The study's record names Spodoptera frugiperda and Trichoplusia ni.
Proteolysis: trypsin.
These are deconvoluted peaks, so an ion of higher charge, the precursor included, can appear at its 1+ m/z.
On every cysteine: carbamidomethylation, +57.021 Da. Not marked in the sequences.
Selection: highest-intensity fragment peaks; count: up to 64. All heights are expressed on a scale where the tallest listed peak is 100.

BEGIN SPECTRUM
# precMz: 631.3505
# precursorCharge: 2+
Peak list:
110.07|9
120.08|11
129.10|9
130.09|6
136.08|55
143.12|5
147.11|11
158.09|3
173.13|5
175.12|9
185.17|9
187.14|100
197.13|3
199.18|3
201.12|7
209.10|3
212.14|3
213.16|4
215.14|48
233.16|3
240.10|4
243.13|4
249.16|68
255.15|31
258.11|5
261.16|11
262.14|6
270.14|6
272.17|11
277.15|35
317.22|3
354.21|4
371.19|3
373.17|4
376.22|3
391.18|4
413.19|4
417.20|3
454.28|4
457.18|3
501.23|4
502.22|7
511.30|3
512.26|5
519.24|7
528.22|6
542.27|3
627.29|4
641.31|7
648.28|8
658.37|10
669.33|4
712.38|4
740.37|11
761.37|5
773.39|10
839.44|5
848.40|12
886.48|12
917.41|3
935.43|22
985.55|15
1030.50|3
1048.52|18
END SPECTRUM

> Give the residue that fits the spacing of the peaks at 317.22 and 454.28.
With a residue mass of 137.06, histidine (H) matches the gap of 137.06.

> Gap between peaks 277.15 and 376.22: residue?
The difference is 99.07, which corresponds to valine (V), residue mass 99.07.

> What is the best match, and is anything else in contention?
YIVLDFGHAVK [99%]

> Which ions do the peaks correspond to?
110.07: H immonium, 120.08: F immonium, 129.10: y1-H2O, 130.09: y1-NH3, 136.08: Y immonium, 147.11: y1, 249.16: a2, 277.15: b2, 317.22: y3, 376.22: b3, 413.19: internal FGHA, 454.28: y4, 457.18: internal DFGH, 511.30: y5, 658.37: y6, 773.39: y7, 886.48: y8, 985.55: y9

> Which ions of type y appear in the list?
y1, y3, y4, y5, y6, y7, y8 and y9.

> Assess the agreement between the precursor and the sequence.
The m/z calculates to 631.3506, so the error is -0.2 ppm.

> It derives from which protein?
Baculoviral IAP repeat-containing protein 6 isoform X1 (LOC118275459, A0A9R0DQ71, Spodoptera frugiperda), residues 1585 to 1595 (shared; other genes: 1).

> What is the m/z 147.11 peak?
That peak, m/z 147.11, is y1: the last residue (K), charge 1+.